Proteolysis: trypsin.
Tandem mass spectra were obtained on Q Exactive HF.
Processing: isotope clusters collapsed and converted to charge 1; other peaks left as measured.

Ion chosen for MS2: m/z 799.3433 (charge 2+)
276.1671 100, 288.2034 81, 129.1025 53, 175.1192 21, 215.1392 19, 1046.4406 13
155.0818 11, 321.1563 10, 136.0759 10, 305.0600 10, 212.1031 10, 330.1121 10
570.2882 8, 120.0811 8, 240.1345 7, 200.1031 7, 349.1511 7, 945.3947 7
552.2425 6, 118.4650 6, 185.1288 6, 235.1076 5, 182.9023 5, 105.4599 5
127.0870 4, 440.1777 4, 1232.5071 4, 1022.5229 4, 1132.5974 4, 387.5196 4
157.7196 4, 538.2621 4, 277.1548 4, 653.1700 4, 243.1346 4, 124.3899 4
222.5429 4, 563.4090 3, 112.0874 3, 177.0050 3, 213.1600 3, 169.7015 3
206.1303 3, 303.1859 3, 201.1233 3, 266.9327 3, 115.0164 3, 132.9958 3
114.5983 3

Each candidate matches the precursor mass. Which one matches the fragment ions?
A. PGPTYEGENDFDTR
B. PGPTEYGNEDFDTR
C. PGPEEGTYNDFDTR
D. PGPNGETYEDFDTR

(D)

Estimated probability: 99%
Explained peaks: y1 = 175.1192 | y2 = 276.1671 | y4 = 538.2621 | y8 = 1046.4406 | y10 = 1232.5071 | b2 = 155.0818 | b6 = 552.2425 | b9 = 945.3947 | b4-NH3 = 349.1511 | a2 = 127.0870 | Imm-R-NH3 = 112.0874 | Imm-F = 120.0811 | Imm-Y = 136.0759